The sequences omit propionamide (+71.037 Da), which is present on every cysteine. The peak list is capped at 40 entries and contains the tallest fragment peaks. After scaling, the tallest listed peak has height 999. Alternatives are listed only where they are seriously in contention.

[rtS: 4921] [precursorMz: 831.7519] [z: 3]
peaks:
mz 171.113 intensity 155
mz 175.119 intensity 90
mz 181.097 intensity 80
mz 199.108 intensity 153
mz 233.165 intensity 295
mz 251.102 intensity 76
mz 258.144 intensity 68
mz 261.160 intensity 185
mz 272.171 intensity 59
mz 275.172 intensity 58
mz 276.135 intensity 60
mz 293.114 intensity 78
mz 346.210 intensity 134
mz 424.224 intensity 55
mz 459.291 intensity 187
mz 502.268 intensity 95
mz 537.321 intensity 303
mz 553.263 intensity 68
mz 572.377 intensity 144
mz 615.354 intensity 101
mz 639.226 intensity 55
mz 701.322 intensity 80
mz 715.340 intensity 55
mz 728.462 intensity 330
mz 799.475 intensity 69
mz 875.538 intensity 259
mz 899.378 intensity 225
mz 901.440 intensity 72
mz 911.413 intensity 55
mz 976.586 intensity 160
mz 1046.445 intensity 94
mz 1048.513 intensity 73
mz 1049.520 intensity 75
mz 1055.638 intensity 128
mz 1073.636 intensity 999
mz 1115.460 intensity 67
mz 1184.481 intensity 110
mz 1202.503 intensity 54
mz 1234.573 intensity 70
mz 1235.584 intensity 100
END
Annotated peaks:
mz,ion
1073.636,y10
728.462,y7
537.321,y10++
233.165,a2
875.538,y8
899.378,b8
459.291,y4
261.160,b2
976.586,y9
171.113,int(PT-CO)
199.108,int(PT)
572.377,y5
346.210,y3
615.354,int(PTFGVI)
502.268,int(PTFGV)
1046.445,b9
181.097,int(PT-H2O)
293.114,int(YE)
258.144,y2-NH3
553.263,b4
1115.460,b10-H2O
275.172,y2
424.224,b3
Call: FIYEGSSDFSCLPTFGVILAQK, firm, 99%
PTMs: only the fixed ones
Formula: C116H173N25O34S
Share of listed intensity explained: 77%
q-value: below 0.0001
Likely interfering peptide: AGFALDEGLANPTDAFTVFYSER (3+, m/z 831.06): y1 175.119, b3 276.135, y5 701.322, y7 901.440, y8 1048.513, y10 1234.573

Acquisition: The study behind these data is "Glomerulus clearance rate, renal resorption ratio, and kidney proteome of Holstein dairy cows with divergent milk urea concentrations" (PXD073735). The biological source of the sample is Bos taurus. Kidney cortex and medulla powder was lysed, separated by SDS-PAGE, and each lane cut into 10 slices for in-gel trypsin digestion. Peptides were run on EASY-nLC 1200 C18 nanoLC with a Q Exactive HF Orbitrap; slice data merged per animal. Sample conditions: strain: German Holstein; material: kidney cortex and medulla; medium: total mixed ration, 15% crude protein. Proteolysis: trypsin. Instrument for these spectra: Q Exactive HF.